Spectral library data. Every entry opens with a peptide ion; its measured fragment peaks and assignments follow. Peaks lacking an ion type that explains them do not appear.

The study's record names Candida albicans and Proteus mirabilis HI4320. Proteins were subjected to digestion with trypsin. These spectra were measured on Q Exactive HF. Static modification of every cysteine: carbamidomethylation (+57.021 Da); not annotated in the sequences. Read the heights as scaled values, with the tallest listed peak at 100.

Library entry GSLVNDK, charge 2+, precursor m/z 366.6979
(129.1026 88) y1-H2O; (130.0862 46) y1-NH3; (145.0606 19) b2; (147.1124 76) y1; (240.1339 20) b3-H2O; (244.1290 16) y2-H2O; (262.1385 86) y2; (329.1453 18) VND internal;
(359.1544 37) y3-NH3; (376.1807 100) y3; (475.2497 88) y4; (588.3306 24) y5
Estimated probability: 99%